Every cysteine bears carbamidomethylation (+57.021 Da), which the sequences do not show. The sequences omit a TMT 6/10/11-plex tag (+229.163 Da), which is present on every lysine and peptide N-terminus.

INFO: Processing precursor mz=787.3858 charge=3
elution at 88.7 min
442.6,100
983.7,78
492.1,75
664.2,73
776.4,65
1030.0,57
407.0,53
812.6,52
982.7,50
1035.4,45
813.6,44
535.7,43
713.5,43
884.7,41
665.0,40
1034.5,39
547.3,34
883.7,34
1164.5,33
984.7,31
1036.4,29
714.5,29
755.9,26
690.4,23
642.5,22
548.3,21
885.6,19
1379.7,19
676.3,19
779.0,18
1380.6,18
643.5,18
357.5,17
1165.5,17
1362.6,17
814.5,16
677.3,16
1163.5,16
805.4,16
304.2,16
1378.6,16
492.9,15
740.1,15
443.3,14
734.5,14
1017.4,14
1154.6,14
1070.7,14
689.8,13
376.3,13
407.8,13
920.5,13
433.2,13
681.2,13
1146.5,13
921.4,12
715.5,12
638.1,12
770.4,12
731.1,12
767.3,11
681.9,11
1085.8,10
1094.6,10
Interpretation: ELAVAVAVSQENDEENEER, 0.99
PTMs: only the fixed ones
Calculated monoisotopic mass: 2359.1342 Da
Explained intensity: 33%
From protein: Peptidylprolyl isomerase domain and WD repeat-containing protein 1 (PPWD1, Q96BP3)
Residues: 31-49
Measured neutral mass: 2359.136 Da
Order not shown by the fragments: E1-V4, E18-R19
Ion assignments:
m/z 664.2: b11²⁺
m/z 407.0: b6²⁺
m/z 812.6: b6
m/z 982.7: b8
m/z 535.7: b9²⁺
m/z 713.5: b5
m/z 1034.5: y8
m/z 547.3: y4
m/z 883.7: b7
m/z 642.5: b4
m/z 676.3: y5
m/z 1163.5: y9
m/z 805.4: y6
m/z 304.2: y2
m/z 1378.6: y11
m/z 1017.4: y8-NH3
m/z 689.8: y11²⁺
m/z 920.5: y7
m/z 433.2: y3

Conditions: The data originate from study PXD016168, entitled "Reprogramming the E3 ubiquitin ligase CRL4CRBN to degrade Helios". Taxonomy: Homo sapiens. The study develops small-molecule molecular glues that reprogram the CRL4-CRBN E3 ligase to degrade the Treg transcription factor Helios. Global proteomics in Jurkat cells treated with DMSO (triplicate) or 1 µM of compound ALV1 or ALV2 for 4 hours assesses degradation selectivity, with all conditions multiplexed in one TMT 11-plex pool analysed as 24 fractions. Sample conditions: run type: fraction series; strain: Jurkat; material: cells; health: T-cell acute lymphoblastic leukemia cell line; time: 4 hours; tmt channels: vehicle (DMSO) x3, ALV1 1 µM, ALV2 1 µM; fraction: 16. Digestion enzyme: trypsin. Mass spectrometer: Orbitrap Fusion Lumos. Fragmentation method: CID. Fragment m/z values are accurate only to about 0.5.